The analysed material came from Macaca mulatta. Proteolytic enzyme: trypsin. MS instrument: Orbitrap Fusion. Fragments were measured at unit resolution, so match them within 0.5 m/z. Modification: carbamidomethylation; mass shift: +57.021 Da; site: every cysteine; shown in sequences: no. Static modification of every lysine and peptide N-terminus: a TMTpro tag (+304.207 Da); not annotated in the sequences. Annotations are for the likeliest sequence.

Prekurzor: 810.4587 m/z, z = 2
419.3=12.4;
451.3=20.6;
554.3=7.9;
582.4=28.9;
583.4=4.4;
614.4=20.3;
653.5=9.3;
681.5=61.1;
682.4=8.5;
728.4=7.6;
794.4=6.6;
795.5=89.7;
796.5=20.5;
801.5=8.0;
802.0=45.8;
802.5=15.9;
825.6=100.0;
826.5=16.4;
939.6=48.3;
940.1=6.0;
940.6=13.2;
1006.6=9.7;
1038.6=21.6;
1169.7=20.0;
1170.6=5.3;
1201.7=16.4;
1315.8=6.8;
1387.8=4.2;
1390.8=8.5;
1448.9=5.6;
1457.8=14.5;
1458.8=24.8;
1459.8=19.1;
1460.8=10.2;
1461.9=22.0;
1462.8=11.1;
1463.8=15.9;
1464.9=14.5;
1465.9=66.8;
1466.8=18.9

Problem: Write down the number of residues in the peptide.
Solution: Its length is 8 residues.

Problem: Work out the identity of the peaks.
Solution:
y4	825.6
b4	795.5
b3	681.5
y5	939.6
b2	582.4
y6	1038.6
y1	451.3
b4+i	796.5
y2	614.4
b7	1169.7
y4+i	826.5
y7	1201.7
b1	419.3
b6	1006.6
a3	653.5
b3+i	682.4
p-H2O^2	801.5
a2	554.3
y3	728.4
b7+i	1170.6
b2+i	583.4

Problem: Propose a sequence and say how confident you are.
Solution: NYVNPNYK (prob. 99%)

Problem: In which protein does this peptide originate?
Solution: Polymeric immunoglobulin receptor (PIGR, F6WY82), residues 181 to 188.